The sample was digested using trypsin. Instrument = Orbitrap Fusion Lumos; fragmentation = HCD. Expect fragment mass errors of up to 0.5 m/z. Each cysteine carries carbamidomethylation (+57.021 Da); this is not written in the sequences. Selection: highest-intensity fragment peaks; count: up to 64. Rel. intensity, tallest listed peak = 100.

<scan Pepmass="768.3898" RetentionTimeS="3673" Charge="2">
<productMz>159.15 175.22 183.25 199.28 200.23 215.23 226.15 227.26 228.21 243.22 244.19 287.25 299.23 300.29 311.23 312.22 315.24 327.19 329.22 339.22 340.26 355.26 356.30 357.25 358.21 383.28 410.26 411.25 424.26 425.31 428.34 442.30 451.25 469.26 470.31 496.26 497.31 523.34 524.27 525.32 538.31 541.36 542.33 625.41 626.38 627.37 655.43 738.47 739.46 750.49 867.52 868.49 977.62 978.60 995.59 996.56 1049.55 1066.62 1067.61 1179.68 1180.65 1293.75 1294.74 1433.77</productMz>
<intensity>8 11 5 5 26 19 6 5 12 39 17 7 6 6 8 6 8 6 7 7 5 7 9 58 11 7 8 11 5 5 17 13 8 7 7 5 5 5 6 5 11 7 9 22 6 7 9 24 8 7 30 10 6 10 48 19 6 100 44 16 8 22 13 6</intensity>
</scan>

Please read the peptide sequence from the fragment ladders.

From precursor m/z 768.3898 and charge 2+, the neutral mass comes to 1534.765 Da.

The y ions, taken from the C-terminus, build up from water plus a proton (19.018):
y1 175.22: +156.20 = R
y3 451.25: +276.03 = possibly E + F, or E + M(+15.99), or L/I + Y (order not shown)
y4 538.31: +87.06 = S
y5 625.41: +87.10 = S
y6 738.47: +113.06 = L/I
y7 867.52: +129.05 = E
y8 995.59: +128.07 = K/Q
y9 1066.62: +71.03 = A
y10 1179.68: +113.06 = L/I
y11 1293.75: +114.07 = N
Delta (MH+ - last y): 242.02 = possibly E + L/I, or K/Q + N (order not shown)

In the b series, reading runs from the N-terminus and begins at a proton (1.007):
b2 243.22: +242.21 = possibly E + L/I, or K/Q + N (order not shown)
b3 357.25: +114.03 = N
b4 470.31: +113.06 = L/I
b5 541.36: +71.05 = A

Sequence with mass gaps: (242.21 Da)NLA(K/Q)ELSS(276.03 Da)R. L = Leu or Ile.

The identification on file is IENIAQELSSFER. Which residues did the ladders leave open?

The gap of 242.21 is IE, calculated 242.127.
The gap of 276.03 is FE, calculated 276.111.
Its calculated mass is 1534.763 Da, and the precursor gives 1534.765.

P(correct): 99%
Ions assigned: 175.22 -> y1, 451.25 -> y3, 538.31 -> y4, 625.41 -> y5, 738.47 -> y6, 867.52 -> y7, 995.59 -> y8, 1066.62 -> y9, 1179.68 -> y10, 1293.75 -> y11, 243.22 -> b2, 357.25 -> b3, 470.31 -> b4, 541.36 -> b5, 287.25 -> y2-NH3, 425.31 -> y7-H2O++, 977.62 -> y8-H2O, 978.60 -> y8-NH3, 1049.55 -> y9-NH3, 339.22 -> b3-H2O, 523.34 -> b5-H2O, 524.27 -> b5-NH3, 215.23 -> a2, 329.22 -> a3, 442.30 -> a4, 358.21 -> b3 isotope, 626.38 -> y5 isotope, 739.46 -> y6 isotope, 868.49 -> y7 isotope, 996.56 -> y8 isotope, 1067.61 -> y9 isotope, 1180.65 -> y10 isotope, 1294.74 -> y11 isotope